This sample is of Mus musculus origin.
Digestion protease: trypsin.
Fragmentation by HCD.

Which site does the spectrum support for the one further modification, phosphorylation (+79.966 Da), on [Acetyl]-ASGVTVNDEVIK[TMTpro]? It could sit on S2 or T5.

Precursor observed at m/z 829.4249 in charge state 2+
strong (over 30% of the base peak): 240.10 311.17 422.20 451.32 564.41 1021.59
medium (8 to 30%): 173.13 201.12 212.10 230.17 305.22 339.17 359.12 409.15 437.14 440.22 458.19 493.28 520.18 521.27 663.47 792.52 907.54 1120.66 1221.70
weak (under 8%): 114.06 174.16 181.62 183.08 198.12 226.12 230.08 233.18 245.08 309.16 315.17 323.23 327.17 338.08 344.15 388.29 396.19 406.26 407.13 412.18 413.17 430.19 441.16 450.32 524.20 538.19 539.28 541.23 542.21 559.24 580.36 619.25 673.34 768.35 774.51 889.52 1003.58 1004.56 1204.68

S2 is the modified position, so the peptide reads [Acetyl]-AS[Phospho]GVTVNDEVIK[TMTpro]. Evidence: b3 at 338.08, b4 at 437.14 and y8 at 1221.70. Fits S2. Does not fit T5.

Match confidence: confident, 99%
Ions assigned: 240.10 (b3-H3PO4), 451.32 (y1), 564.41 (y2), 1021.59 (y6), 663.47 (y3), 440.22 (b5-H3PO4), 339.17 (b4-H3PO4), 520.18 (b5-H2O), 792.52 (y4), 907.54 (y5), 1221.70 (y8), 437.14 (b4), 359.12 (internal-NDE), 201.12 (internal-VT), 409.15 (a4), 173.13 (internal-VT-CO), 1120.66 (y7), 305.22 (whole tag), 458.19 (internal-VNDE), 230.08 (internal-ND), 1004.56 (y6-NH3), 774.51 (y4-H2O), 430.19 (internal-TVND), 183.08 (b2-H3PO4), 338.08 (b3), 538.19 (b5), 619.25 (b6-H2O), 539.28 (b6-H3PO4), 315.17 (internal-TVN), 1003.58 (y6-H2O), 1204.68 (y8-NH3), 114.06 (b1), 768.35 (b8-H3PO4), 245.08 (internal-DE), 344.15 (internal-DEV)